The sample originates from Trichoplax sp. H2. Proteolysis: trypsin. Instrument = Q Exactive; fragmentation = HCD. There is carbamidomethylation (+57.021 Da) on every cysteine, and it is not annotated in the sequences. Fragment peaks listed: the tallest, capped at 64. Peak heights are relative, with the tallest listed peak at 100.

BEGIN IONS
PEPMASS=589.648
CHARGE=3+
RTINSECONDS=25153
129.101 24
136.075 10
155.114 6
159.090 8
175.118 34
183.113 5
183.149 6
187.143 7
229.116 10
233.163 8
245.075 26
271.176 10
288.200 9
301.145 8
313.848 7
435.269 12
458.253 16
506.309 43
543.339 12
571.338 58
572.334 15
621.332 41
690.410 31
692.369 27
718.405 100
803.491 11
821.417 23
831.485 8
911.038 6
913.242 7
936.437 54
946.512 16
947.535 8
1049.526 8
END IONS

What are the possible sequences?
RGLMLFIDEADAFLR
Assignment confidence: very high, 99%

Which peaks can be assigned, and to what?
b6: 718.405
b5: 571.338
y8: 936.437
y4: 506.309
y5: 621.332
y1: 175.118
a6: 690.410
y6: 692.369
internal DE: 245.075
y7: 821.417
b8: 946.512
b4: 458.253
a5: 543.339
y3: 435.269
a7: 803.491
y2-NH3: 271.176
internal ID: 229.116
y2: 288.200
y9: 1049.526
b7: 831.485

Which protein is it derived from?
AAA+ ATPase domain-containing protein (TRIADDRAFT_26755, B3RZM6, Trichoplax adhaerens), residues 401 to 415.